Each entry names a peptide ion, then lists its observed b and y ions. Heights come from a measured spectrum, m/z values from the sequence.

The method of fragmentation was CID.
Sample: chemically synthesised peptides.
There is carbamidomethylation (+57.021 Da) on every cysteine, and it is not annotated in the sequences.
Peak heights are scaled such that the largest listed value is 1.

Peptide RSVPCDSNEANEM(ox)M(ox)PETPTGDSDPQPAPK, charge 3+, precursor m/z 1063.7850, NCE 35
315.20 0.020 "y(3)"
343.21 0.080 "b(3)"
412.26 0.140 "y(4)"
440.26 0.010 "b(4)"
523.22 0.020 "b(9)(2+)"
556.76 0.020 "y(11)(2+)"
600.29 0.020 "b(5)"
605.29 0.120 "y(12)(2+)"
615.76 0.020 "b(11)(2+)"
637.37 0.590 "y(6)"
655.81 0.060 "y(13)(2+)"
680.28 0.030 "b(12)(2+)"
715.32 0.110 "b(6)"
720.34 0.020 "y(14)(2+)"
752.39 0.050 "y(7)"
753.80 0.070 "b(13)(2+)"
768.86 0.490 "y(15)(2+)"
802.35 0.040 "b(7)"
827.32 0.310 "b(14)(2+)"
839.43 0.120 "y(8)"
842.38 0.180 "y(16)(2+)"
875.85 0.020 "b(15)(2+)"
915.90 0.050 "y(17)(2+)"
916.39 0.180 "b(8)"
940.37 0.270 "b(16)(2+)"
954.45 0.050 "y(9)"
980.42 0.080 "y(18)(2+)"
990.89 0.420 "b(17)(2+)"
1011.47 0.170 "y(10)"
1037.44 0.210 "y(19)(2+)"
1039.42 0.030 "b(18)(2+)"
1045.44 0.290 "b(9)"
1089.94 0.080 "b(19)(2+)"
1112.52 0.020 "y(11)"
1116.47 0.180 "b(10)"
1118.45 0.040 "b(20)(2+)"
1137.48 0.030 "y(21)(2+)"
1175.96 0.120 "b(21)(2+)"
1194.50 0.050 "y(22)(2+)"
1209.57 1.000 "y(12)"
1219.48 0.020 "b(22)(2+)"
1230.52 0.140 "b(11)"
1238.02 0.060 "y(23)(2+)"
1276.99 0.700 "b(23)(2+)"
1295.53 0.040 "y(24)(2+)"
1310.62 0.280 "y(13)"
1325.52 0.020 "b(24)(2+)"
1359.56 0.150 "b(12)"
1375.55 0.020 "y(25)(2+)"
1389.55 0.240 "b(25)(2+)"
1424.07 0.580 "y(26)(2+)"
1438.08 0.030 "b(26)(2+)"
1439.66 0.030 "y(14)"
1473.59 0.340 "b(27)(2+)"
1506.59 0.140 "b(13)"
1522.12 0.020 "b(28)(2+)"
1536.72 0.380 "y(15)"
1653.63 0.280 "b(14)"
1683.75 0.030 "y(16)"
1830.79 0.010 "y(17)"
1879.73 0.010 "b(16)"
1980.77 0.060 "b(17)"

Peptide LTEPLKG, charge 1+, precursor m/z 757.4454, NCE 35
317.22 0.050 "y(3)"
414.27 1.000 "y(4)"
441.23 0.110 "b(4)"
543.31 0.120 "y(5)"
554.32 0.310 "b(5)"
644.36 0.120 "y(6)"
682.41 0.170 "b(6)"

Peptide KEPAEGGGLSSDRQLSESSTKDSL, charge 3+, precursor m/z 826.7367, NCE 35
462.26 0.010 "y(4)"
555.28 0.010 "b(5)"
563.30 0.010 "y(5)"
650.34 0.010 "y(6)"
675.85 0.040 "y(12)(2+)"
737.37 0.040 "y(7)"
763.38 0.030 "b(15)(2+)"
776.88 0.030 "y(14)(2+)"
871.42 0.070 "b(17)(2+)"
876.93 0.010 "y(16)(2+)"
905.44 0.030 "y(17)(2+)"
914.94 0.020 "b(18)(2+)"
933.96 0.040 "y(18)(2+)"
953.44 0.060 "y(9)"
958.45 0.020 "b(19)(2+)"
962.47 0.170 "y(19)(2+)"
1008.98 0.040 "b(20)(2+)"
1026.99 0.080 "y(20)(2+)"
1062.51 0.050 "y(21)(2+)"
1066.53 0.020 "y(10)"
1073.02 0.040 "b(21)(2+)"
1111.03 1.000 "y(22)(2+)"
1128.52 0.020 "b(12)"
1175.55 0.120 "y(23)(2+)"
1350.69 0.010 "y(12)"

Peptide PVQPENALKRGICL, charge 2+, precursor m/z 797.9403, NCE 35
292.13 0.043 "y(2)"
325.19 0.223 "b(3)"
522.80 0.064 "y(9)(2+)"
551.28 0.032 "b(5)"
567.32 0.021 "b(10)(2+)"
587.32 0.011 "y(10)(2+)"
595.84 0.011 "b(11)(2+)"
618.34 0.138 "y(5)"
635.85 0.458 "y(11)(2+)"
652.38 0.213 "b(12)(2+)"
665.33 0.021 "b(6)"
699.88 0.138 "y(12)(2+)"
732.39 0.117 "b(13)(2+)"
736.36 0.032 "b(7)"
746.43 0.085 "y(6)"
749.41 0.149 "y(13)(2+)"
849.45 0.032 "b(8)"
859.52 0.074 "y(7)"
930.56 0.074 "y(8)"
977.54 0.032 "b(9)"
1044.60 0.128 "y(9)"
1133.64 0.032 "b(10)"
1173.64 0.032 "y(10)"
1270.69 1.000 "y(11)"
1303.75 0.053 "b(12)"
1398.75 0.043 "y(12)"

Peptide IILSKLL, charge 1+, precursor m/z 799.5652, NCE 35
227.18 0.010 "b(2)"
340.26 0.080 "b(3)"
373.28 0.040 "y(3)"
427.29 0.140 "b(4)"
460.31 0.070 "y(4)"
555.39 0.320 "b(5)"
573.40 0.100 "y(5)"
668.47 1.000 "b(6)"
686.48 0.040 "y(6)"

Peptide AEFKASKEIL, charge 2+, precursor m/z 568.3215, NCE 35
201.09 0.180 "b(2)"
245.19 0.060 "y(2)"
348.16 0.060 "b(3)"
374.23 0.010 "y(3)"
381.71 0.010 "b(7)(2+)"
394.75 0.030 "y(7)(2+)"
446.23 0.060 "b(8)(2+)"
468.28 1.000 "y(8)(2+)"
476.25 0.050 "b(4)"
502.32 0.080 "y(4)"
502.77 0.720 "b(9)(2+)"
532.80 0.060 "y(9)(2+)"
547.29 0.100 "b(5)"
589.36 0.050 "y(5)"
634.32 0.120 "b(6)"
660.39 0.220 "y(6)"
762.41 0.060 "b(7)"
788.49 0.090 "y(7)"
891.46 0.100 "b(8)"
935.56 0.090 "y(8)"
1004.54 0.030 "b(9)"

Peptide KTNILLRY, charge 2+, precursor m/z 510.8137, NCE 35
182.08 0.140 "y(1)"
230.15 0.060 "b(2)"
282.68 0.010 "y(4)(2+)"
338.18 0.120 "y(2)"
339.22 0.030 "y(5)(2+)"
344.19 0.020 "b(3)"
396.24 0.050 "y(6)(2+)"
420.28 0.560 "b(7)(2+)"
446.77 0.020 "y(7)(2+)"
451.27 0.210 "y(3)"
457.28 0.080 "b(4)"
564.35 0.540 "y(4)"
570.36 0.060 "b(5)"
677.43 0.160 "y(5)"
683.45 0.060 "b(6)"
791.48 0.590 "y(6)"
839.55 0.070 "b(7)"
892.53 1.000 "y(7)"

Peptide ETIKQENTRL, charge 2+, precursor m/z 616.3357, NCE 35
231.10 0.020 "b(2)"
288.20 0.040 "y(2)"
344.18 0.020 "b(3)"
389.25 0.070 "y(3)"
444.75 0.430 "y(7)(2+)"
472.28 0.030 "b(4)"
501.29 0.290 "y(8)(2+)"
503.29 0.250 "y(4)"
550.79 0.580 "b(9)(2+)"
551.81 0.240 "y(9)(2+)"
600.34 0.040 "b(5)"
632.34 0.440 "y(5)"
729.38 0.040 "b(6)"
760.39 1.000 "y(6)"
843.42 0.010 "b(7)"
888.49 0.290 "y(7)"
1001.57 0.050 "y(8)"

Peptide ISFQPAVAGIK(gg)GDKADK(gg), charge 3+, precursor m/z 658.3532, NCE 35
201.12 0.040 "b(2)"
261.16 0.040 "y(1)"
376.18 0.020 "y(2)"
476.25 0.100 "b(4)"
495.25 0.050 "y(7)(2+)"
551.80 0.010 "y(8)(2+)"
573.30 0.010 "b(5)"
575.31 0.040 "y(4)"
580.31 0.030 "y(9)(2+)"
613.85 0.010 "b(11)(2+)"
615.83 0.110 "y(10)(2+)"
642.36 0.010 "b(12)(2+)"
644.34 0.010 "b(6)"
690.34 0.010 "y(5)"
699.87 0.030 "b(13)(2+)"
700.88 0.040 "y(12)(2+)"
743.41 0.030 "b(7)"
747.36 0.050 "y(6)"
749.40 1.000 "y(13)(2+)"
763.92 0.040 "b(14)(2+)"
813.43 0.270 "y(14)(2+)"
814.45 0.050 "b(8)"
856.95 0.070 "b(16)(2+)"
871.47 0.010 "b(9)"
886.97 0.430 "y(15)(2+)"
930.48 0.270 "y(16)(2+)"
984.55 0.010 "b(10)"
989.50 0.020 "y(7)"

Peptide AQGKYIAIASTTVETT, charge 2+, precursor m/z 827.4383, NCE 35
350.16 0.040 "y(3)"
385.22 0.020 "b(4)"
449.22 0.020 "y(4)"
502.28 0.010 "b(10)(2+)"
548.28 0.050 "b(5)"
550.27 0.040 "y(5)"
552.81 0.030 "b(11)(2+)"
603.33 0.020 "b(12)(2+)"
651.32 0.070 "y(6)"
652.86 0.040 "b(13)(2+)"
661.37 0.380 "b(6)"
699.38 0.050 "y(13)(2+)"
717.39 0.200 "b(14)(2+)"
727.89 0.080 "y(14)(2+)"
732.40 0.300 "b(7)"
738.35 0.200 "y(7)"
767.91 0.290 "b(15)(2+)"
791.92 0.140 "y(15)(2+)"
809.39 0.810 "y(8)"
845.49 1.000 "b(8)"
916.53 0.540 "b(9)"
922.47 0.170 "y(9)"
993.51 0.170 "y(10)"
1003.56 0.130 "b(10)"
1104.60 0.100 "b(11)"
1106.59 0.030 "y(11)"
1205.65 0.080 "b(12)"
1269.66 0.010 "y(12)"
1304.72 0.230 "b(13)"
1433.76 0.080 "b(14)"
1454.77 0.050 "y(14)"

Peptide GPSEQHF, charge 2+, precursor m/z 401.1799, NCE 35
155.08 0.520 "b(2)"
166.09 0.120 "y(1)"
242.11 0.120 "b(3)"
303.15 0.120 "y(2)"
318.64 0.100 "b(6)(2+)"
324.14 0.640 "y(5)(2+)"
371.16 0.160 "b(4)"
372.67 0.280 "y(6)(2+)"
431.20 0.240 "y(3)"
499.21 0.040 "b(5)"
560.25 0.240 "y(4)"
636.27 0.160 "b(6)"
647.28 1.000 "y(5)"

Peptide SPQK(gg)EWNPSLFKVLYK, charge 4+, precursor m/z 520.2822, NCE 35
185.09 0.050 "b(2)"
261.67 0.030 "y(4)(2+)"
278.15 0.030 "b(4)(2+)"
310.18 0.040 "y(2)"
313.15 0.020 "b(3)"
325.72 0.030 "y(5)(2+)"
342.67 0.110 "b(5)(2+)"
365.56 0.180 "y(9)(3+)"
399.25 0.040 "y(6)(2+)"
403.57 0.070 "y(10)(3+)"
423.26 0.040 "y(3)"
435.71 0.320 "b(6)(2+)"
455.79 0.060 "y(7)(2+)"
465.60 0.100 "y(11)(3+)"
492.73 0.210 "b(7)(2+)"
499.31 0.090 "y(8)(2+)"
508.61 0.020 "y(12)(3+)"
541.26 0.020 "b(8)(2+)"
547.83 1.000 "y(9)(2+)"
552.62 0.020 "b(13)(3+)"
555.29 0.030 "b(4)"
584.77 0.030 "b(9)(2+)"
589.33 0.250 "y(13)(3+)"
604.86 0.540 "y(10)(2+)"
632.01 0.200 "y(14)(3+)"
641.31 0.020 "b(10)(2+)"
644.67 0.020 "b(15)(3+)"
650.42 0.090 "y(5)"
664.36 0.140 "y(15)(3+)"
684.33 0.110 "b(5)"
697.90 0.320 "y(11)(2+)"
714.85 0.020 "b(11)(2+)"
762.42 0.100 "y(12)(2+)"
778.90 0.020 "b(12)(2+)"
797.49 0.040 "y(6)"
870.41 0.020 "b(6)"
910.58 0.020 "y(7)"
984.45 0.020 "b(7)"
1094.66 0.020 "y(9)"

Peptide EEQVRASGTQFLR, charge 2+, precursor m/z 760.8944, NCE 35
288.20 0.033 "y(2)"
357.18 0.017 "b(6)(2+)"
387.15 0.083 "b(3)"
429.21 0.017 "b(8)(2+)"
435.27 0.083 "y(3)"
440.24 0.050 "y(8)(2+)"
479.73 0.017 "b(9)(2+)"
486.22 0.033 "b(4)"
518.29 0.067 "y(9)(2+)"
563.33 0.050 "y(4)"
567.82 0.100 "y(10)(2+)"
617.30 0.033 "b(11)(2+)"
631.85 1.000 "y(11)(2+)"
642.32 0.200 "b(5)"
664.38 0.083 "y(5)"
673.84 0.033 "b(12)(2+)"
696.37 0.883 "y(12)(2+)"
713.36 0.067 "b(6)"
721.40 0.250 "y(6)"
800.39 0.067 "b(7)"
808.43 0.350 "y(7)"
857.41 0.050 "b(8)"
879.47 0.700 "y(8)"
958.46 0.067 "b(9)"
1086.52 0.183 "b(10)"
1233.59 0.150 "b(11)"
1346.67 0.317 "b(12)"